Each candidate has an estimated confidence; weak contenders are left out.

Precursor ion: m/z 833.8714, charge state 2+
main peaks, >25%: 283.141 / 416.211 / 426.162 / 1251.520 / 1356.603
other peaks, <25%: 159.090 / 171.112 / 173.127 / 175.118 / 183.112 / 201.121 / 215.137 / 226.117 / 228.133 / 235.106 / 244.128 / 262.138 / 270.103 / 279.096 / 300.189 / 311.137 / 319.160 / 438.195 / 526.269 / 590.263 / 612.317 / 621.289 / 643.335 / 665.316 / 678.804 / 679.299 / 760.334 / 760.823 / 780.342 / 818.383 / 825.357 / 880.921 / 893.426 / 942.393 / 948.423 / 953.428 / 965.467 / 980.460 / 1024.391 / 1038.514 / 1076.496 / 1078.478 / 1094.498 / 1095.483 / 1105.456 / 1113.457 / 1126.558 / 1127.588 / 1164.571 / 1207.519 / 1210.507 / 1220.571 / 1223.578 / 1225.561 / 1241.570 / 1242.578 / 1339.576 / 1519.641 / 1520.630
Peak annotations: 173.127 [internal-SL-28], 183.112 [internal-SL-18], 201.121 [internal-SL], 228.133 [internal-LN], 244.128 [y_2-18], 262.138 [y_2], 279.096 [internal-YD], 283.141 [a_2], 311.137 [b_2], 319.160 [y_3], 416.211 [y_4], 426.162 [b_3], 621.289 [y_11^2], 678.804 [y_12^2], 760.334 [y_13^2], 780.342 [y_7], 825.357 [precursor-17^2], 893.426 [y_8], 980.460 [y_9], 1076.496 [y_10-18], 1094.498 [y_10], 1241.570 [y_11], 1242.578 [y_11 13C], 1251.520 [b_10], 1339.576 [y_12-17], 1356.603 [y_12], 1520.630 [b_13]
ID: FYDFNSLNVEPGDK + a sodium ion in place of a proton (+21.982 Da) (site open) (probable)

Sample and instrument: Proteins were subjected to digestion with trypsin. Spectra from Q Exactive, fragmentation method HCD.